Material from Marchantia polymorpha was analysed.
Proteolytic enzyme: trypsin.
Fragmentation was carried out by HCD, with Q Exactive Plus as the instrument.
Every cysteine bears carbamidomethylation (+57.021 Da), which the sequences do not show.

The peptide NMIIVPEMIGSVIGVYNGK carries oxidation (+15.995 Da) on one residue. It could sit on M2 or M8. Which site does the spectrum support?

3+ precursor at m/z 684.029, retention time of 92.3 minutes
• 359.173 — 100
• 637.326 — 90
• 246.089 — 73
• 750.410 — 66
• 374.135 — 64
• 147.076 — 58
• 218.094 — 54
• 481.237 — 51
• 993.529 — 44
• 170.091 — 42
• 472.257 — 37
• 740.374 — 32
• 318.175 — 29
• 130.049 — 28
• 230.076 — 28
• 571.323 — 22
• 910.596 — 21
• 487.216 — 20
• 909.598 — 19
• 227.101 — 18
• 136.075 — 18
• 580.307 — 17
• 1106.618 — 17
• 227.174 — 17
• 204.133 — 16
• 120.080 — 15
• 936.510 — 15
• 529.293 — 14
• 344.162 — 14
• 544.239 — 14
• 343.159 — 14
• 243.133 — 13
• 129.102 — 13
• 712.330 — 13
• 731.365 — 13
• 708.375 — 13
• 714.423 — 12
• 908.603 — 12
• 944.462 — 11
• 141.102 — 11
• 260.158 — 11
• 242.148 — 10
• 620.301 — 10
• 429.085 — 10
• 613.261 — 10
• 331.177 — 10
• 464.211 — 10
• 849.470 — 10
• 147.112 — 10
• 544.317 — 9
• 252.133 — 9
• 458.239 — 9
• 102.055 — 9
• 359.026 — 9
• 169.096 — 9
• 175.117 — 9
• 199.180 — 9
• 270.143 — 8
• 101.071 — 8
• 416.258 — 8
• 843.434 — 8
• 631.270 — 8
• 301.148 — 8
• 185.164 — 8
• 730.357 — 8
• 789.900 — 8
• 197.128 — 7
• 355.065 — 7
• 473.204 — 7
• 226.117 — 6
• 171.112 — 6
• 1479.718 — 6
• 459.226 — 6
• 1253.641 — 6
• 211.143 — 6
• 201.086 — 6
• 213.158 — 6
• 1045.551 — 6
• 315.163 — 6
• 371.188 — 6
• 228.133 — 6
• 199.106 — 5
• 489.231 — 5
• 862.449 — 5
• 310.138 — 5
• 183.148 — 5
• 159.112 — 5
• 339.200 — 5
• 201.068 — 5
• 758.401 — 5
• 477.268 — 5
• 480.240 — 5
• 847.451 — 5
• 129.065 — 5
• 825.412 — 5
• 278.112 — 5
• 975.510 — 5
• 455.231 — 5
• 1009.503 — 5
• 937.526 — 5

M8 is the site: NMIIVPEM(ox)IGSVIGVYNGK. Modification at M8 explains b2 at 246.089, b3 at 359.173 and b4 at 472.257; modification at M2 does not.

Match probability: 0.99
Annotation:
102.055	immonium E
129.102	y1-H2O
136.075	immonium Y
147.112	y1
171.112	int(IG)
185.164	int(IV-CO)
197.128	int(VP)
199.106	int(PE-CO)
199.180	int(II-CO)
204.133	y2
213.158	int(IV)
218.094	a2
227.101	int(PE)
227.174	int(II)
246.089	b2
278.112	int(YN)
301.148	y3-NH3
318.175	y3
331.177	a3
359.173	b3
374.135	int(PEM(ox))
455.231	b4-NH3
464.211	y4-NH3
472.257	b4
473.204	int(VPEM(ox))
481.237	y4
487.216	int(PEM(ox)I)
544.239	int(PEM(ox)IG)
571.323	b5
580.307	y5
620.301	y6-NH3
631.270	int(PEM(ox)IGS)
637.326	y6
708.375	y14-CH4SO++
731.365	y14-H2O++
740.374	y14++
750.410	y7
849.470	y8
936.510	y9
993.529	y10
1106.618	y11
1253.641	y12